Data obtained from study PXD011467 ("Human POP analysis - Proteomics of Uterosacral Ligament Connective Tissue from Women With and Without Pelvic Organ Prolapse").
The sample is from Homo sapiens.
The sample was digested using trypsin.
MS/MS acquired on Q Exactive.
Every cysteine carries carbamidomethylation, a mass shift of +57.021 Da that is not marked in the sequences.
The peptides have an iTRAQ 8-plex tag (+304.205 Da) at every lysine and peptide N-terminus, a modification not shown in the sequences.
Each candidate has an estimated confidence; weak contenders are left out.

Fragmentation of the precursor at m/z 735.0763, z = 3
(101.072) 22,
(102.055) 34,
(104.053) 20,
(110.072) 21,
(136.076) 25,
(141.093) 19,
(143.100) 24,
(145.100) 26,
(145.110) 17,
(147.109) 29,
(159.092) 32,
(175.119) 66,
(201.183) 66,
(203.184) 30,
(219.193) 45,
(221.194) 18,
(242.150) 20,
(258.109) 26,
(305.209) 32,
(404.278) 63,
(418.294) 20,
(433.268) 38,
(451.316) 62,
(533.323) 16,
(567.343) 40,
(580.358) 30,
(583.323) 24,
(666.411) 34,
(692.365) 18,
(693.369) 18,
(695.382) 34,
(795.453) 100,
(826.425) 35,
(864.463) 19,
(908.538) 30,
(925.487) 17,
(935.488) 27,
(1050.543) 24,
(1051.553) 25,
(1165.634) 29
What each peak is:
y1 +K 451.316
y2 +E 580.358
y3 +D 695.382
y4 +M 826.425
y5 +V 925.487
b1 +V 404.278
b2 +Y 567.343
b3 +V 666.411
b4 +E 795.453
b5 +L 908.538
b7 +QE 1165.634
internal LQ 242.150
internal QE 258.109
Imm-Q 101.072
Imm-E 102.055
Imm-M 104.053
Imm-Y 136.076
intact tag 305.209
Suggested sequence: VYVELQELVMDEK
ID confidence: 99%
Theoretical neutral mass: 2202.2067 Da
Precursor mass error: +0.2 ppm
Intensity explained: 51%
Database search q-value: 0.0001
Organism: Homo sapiens